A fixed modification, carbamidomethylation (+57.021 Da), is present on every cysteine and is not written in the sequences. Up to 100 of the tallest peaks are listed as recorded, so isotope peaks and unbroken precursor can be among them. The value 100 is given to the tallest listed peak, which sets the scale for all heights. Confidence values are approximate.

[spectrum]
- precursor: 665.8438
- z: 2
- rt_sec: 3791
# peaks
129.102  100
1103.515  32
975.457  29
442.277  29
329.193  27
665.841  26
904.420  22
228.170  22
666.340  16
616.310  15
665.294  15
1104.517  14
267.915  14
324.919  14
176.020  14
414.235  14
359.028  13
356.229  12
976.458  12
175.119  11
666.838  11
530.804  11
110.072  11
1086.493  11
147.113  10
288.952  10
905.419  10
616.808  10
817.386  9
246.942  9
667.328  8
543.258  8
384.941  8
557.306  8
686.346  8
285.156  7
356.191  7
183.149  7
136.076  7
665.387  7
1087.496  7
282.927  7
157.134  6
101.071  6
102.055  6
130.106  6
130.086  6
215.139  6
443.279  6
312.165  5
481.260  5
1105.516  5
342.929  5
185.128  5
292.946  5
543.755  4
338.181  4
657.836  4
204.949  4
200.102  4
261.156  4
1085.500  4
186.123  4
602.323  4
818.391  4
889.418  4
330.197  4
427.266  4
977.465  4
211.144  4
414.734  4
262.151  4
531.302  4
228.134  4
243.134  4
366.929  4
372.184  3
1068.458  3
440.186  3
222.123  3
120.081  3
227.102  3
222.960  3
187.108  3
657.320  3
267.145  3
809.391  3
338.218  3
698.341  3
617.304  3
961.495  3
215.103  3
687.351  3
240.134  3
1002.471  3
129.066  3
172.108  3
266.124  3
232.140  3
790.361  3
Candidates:
#1 VKQASMEDIPGR (99%)
Formula: C55H95N17O19S
Mass error: +1.5 ppm
Intensity explained: 48%
Backbone bonds with an ion: 11 of 11
Fragment matches:
- y1, 175.119
- y2, 232.140
- y3, 329.193
- y4, 442.277
- y5, 557.306
- y6, 686.346
- y7, 817.386
- y8, 904.420
- y9, 975.457
- y10, 1103.515
- y11++, 616.310
- b2, 228.170
- b3, 356.229
- b4, 427.266
- y3-NH3, 312.165
- y10-H2O, 1085.500
- y10-NH3, 1086.493
- y10-H2O++, 543.258
- b2-NH3, 211.144
- b3-H2O, 338.218
- precursor++, 665.841
- imm. Q, 101.071
- imm. E, 102.055
- y3 iso1, 330.197
- y4 iso1, 443.279
- y10-H2O++ iso1, 543.755
- y11++ iso1, 616.808
- precursor++ iso1, 666.340
- precursor++ iso2, 666.838
- y6 iso1, 687.351
- y7 iso1, 818.391
- y8 iso1, 905.419
- y9 iso1, 976.458
- y9 iso2, 977.465
- y10-NH3 iso1, 1087.496
- y10 iso1, 1104.517
- y10 iso2, 1105.516

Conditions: Sample source (organism): Homo sapiens. Digestion of the proteins employed trypsin. Fragmentation mode: HCD.